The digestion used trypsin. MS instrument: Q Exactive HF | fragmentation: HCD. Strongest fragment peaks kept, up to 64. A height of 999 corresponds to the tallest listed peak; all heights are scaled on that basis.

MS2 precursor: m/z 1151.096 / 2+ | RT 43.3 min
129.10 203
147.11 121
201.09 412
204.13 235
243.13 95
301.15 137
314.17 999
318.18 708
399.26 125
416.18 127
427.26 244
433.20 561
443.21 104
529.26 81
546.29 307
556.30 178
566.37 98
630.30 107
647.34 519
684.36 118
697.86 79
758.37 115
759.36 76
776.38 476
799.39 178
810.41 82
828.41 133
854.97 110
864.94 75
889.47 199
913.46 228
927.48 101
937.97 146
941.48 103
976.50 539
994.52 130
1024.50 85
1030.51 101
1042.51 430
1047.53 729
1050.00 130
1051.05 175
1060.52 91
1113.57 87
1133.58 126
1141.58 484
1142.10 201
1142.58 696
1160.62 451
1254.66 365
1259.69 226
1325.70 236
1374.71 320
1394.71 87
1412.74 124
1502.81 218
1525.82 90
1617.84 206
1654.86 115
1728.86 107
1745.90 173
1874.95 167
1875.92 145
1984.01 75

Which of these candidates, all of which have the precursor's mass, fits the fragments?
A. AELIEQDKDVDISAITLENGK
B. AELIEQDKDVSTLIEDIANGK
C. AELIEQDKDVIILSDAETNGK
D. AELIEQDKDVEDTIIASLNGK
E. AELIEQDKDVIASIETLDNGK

Option E.

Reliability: 99%
Assigned peaks:
m/z 147.11: y1
m/z 204.13: y2
m/z 318.18: y3
m/z 433.20: y4
m/z 546.29: y5
m/z 647.34: y6
m/z 776.38: y7
m/z 889.47: y8
m/z 976.50: y9
m/z 1047.53: y10
m/z 1160.62: y11
m/z 1259.69: y12
m/z 1374.71: y13
m/z 1502.81: y14
m/z 1617.84: y15
m/z 1745.90: y16
m/z 1874.95: y17
m/z 937.97: y17²⁺
m/z 994.52: y18²⁺
m/z 1051.05: y19²⁺
m/z 201.09: b2
m/z 314.17: b3
m/z 427.26: b4
m/z 556.30: b5
m/z 684.36: b6
m/z 799.39: b7
m/z 927.48: b8
m/z 1042.51: b9
m/z 1141.58: b10
m/z 1254.66: b11
m/z 1325.70: b12
m/z 1412.74: b13
m/z 1525.82: b14
m/z 1654.86: b15
m/z 1984.01: b18
m/z 129.10: y1-H2O
m/z 301.15: y3-NH3
m/z 416.18: y4-NH3
m/z 758.37: y7-H2O
m/z 759.36: y7-NH3
m/z 1030.51: y10-NH3
m/z 1728.86: y16-NH3
m/z 864.94: y16-NH3²⁺
m/z 1024.50: b9-H2O
m/z 1394.71: b13-H2O
m/z 697.86: b13-H2O²⁺
m/z 399.26: a4
m/z 1142.10: prec-H2O²⁺
m/z 1142.58: prec-NH3²⁺
m/z 243.13: internal EL